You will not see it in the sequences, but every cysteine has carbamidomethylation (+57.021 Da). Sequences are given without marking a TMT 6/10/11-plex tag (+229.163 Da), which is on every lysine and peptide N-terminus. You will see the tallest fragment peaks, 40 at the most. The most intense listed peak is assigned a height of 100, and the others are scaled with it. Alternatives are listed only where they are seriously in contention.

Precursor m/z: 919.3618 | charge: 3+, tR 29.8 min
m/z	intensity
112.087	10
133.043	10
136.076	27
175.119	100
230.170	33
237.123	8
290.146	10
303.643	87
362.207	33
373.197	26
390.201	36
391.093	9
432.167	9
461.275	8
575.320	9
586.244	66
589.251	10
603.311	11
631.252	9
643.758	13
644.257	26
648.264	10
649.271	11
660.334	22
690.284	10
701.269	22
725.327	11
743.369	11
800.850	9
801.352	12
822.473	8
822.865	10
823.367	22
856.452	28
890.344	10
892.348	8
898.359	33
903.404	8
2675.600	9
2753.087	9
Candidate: CVNGM[+15.9949]CICDDDYTGEDCRDR
Reliability: 90%
Other contenders: none close
Mods: oxidation on M5; Elemental formula: C102[13C]4H167N32[15N]O43S5; Cleavages seen: 9 of 19; Order taken from the database: V2-N3, M5-D9, Y12-D16, C17-R18
Assigned peaks:
y1	175.119
y2	290.146
y4^2+	303.643
y9^2+	586.244
y10^2+	643.758
y11^2+	701.269
b1	390.201
b3	603.311
b4	660.334
y4-NH3	589.251
y7-NH3	890.344
b5-CH4SO	743.369
b6-CH4SO	903.404
a1	362.207
a2	461.275
a3	575.320
int(CDD)	391.093
int(DCR)	432.167
R-NH3 immonium	112.087
C(cam) immonium	133.043
Y immonium	136.076
tag ion	230.170

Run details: In terms of species, the sample is from Mus musculus. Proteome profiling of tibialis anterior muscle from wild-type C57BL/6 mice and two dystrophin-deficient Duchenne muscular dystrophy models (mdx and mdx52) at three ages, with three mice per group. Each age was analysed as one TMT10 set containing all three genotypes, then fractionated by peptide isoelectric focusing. Sample details: strain: C57BL/6 background; material: tibialis anterior muscle; health: mixed: healthy and Duchenne muscular dystrophy models; multiplexed genotypes: wild type, mdx, mdx52 (3 mice each); fraction: IEF fraction 09. The sample was digested using trypsin. Fragmentation by HCD; spectra measured on Q Exactive.